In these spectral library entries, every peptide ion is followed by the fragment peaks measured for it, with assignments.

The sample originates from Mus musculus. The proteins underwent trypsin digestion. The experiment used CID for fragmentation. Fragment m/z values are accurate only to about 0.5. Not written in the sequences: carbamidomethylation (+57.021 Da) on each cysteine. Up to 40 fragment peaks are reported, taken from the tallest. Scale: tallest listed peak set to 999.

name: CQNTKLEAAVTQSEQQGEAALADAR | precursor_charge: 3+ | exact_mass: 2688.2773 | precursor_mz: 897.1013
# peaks
361.2; 713 "y3+"
362.1; 261
432.3; 999 "y4+"
433.6; 245
545.3; 958 "y5+"
546.3; 335 "y5+ M+1"
616.3; 643 "y6+"
617.2; 263 "y6+ M+1"
618.1; 241
687.3; 817 "y7+"
715.1; 283
816.5; 310 "y8+"
839.6; 314
853.4; 541
865.3; 270
873.4; 874 "y9+"
874.4; 641
875.4; 350
879.7; 297
881.5; 285
945.7; 244
1001.5; 504 "y10+"
1002.6; 904
1029.5; 294 "y20++"
1038.1; 332
1064.6; 265
1073.3; 471 "b20++"
1112.3; 265
1115.7; 751
1116.6; 286
1117.4; 357
1121.6; 336
1129.5; 583 "y11+ or b21++"
1130.3; 774
1137.9; 234
1156.9; 406
1165.3; 704 "b22++"
1166.2; 772
1223.5; 335
1345.6; 401 "y13+"
Match probability: 99%